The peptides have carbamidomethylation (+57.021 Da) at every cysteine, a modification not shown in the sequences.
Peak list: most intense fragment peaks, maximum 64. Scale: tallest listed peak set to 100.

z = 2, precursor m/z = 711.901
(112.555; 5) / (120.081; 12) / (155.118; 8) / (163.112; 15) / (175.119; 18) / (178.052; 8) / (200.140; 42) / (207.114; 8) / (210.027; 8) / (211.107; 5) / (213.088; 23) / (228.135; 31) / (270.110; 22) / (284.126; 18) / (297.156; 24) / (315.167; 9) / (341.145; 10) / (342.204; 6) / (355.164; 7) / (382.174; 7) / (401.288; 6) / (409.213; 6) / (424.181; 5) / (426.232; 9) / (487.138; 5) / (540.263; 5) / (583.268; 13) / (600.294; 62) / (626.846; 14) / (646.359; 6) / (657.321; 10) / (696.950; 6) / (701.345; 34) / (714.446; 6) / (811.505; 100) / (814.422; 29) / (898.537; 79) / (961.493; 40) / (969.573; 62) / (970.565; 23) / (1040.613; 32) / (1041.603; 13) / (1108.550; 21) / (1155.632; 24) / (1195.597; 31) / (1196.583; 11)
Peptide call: LGPDAASPLAELIR, near certain, 99%
Mods: none
Theoretical neutral mass: 1421.7878 Da
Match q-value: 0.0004
Measured neutral mass: 1421.787 Da
Order not fixed by the main ion series: L1-G2, L9-E11
Annotation: y1 (175.12) | int. GPD (270.11) | int. PDA (284.13) | int. GPDA (341.15) | int. PDAA (355.16) | y3 (401.29) | y12^2 (626.85) | y13-H2O^2 (646.36) | y6 (714.45) | y7 (811.51) | y8 (898.54) | y9 (969.57) | y10 (1040.61) | y11 (1155.63)
Probably co-isolated: NLSFFLTPPCAR (2+, m/z 711.86): b2 (228.14) | b3 (315.17) | y5 (600.29) | y6 (701.35) | y7 (814.42) | y8 (961.49) | y10 (1195.60)

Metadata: enzyme=trypsin. Mass spectrometer Q Exactive, fragmentation HCD.